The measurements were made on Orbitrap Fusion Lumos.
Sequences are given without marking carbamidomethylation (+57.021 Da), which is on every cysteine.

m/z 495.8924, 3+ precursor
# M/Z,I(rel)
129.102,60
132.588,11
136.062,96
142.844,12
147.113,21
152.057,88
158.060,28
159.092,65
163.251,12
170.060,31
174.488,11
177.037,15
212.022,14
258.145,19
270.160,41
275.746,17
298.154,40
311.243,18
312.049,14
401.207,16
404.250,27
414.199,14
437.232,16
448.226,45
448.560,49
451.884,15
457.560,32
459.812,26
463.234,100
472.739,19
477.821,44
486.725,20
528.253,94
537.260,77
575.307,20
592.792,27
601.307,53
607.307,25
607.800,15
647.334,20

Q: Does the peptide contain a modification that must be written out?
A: Yes, namely phosphorylation on S5.

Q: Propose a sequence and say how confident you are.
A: WKELS(ph)DNEKEK - almost certain

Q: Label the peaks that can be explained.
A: 129.102 y(1)-H2O | 147.113 y(1) | 159.092 imm(W) | 258.145 y(2)-H2O | 270.160 b(4)-H2O++ | 298.154 b(2)-NH3 | 404.250 y(3) | 463.234 parent-H3PO4+++ | 472.739 y(8)-H3PO4++ | 537.260 y(9)-H3PO4++ | 601.307 y(10)-H3PO4++ | 647.334 y(5)

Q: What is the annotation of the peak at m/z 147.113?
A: m/z: 147.113 | Ion: y(1) | Description: the last residue (K), charge 1+

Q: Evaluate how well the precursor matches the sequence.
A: Expected m/z 495.8922; deviation +0.4 ppm.

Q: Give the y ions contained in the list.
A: y1, y3 and y5.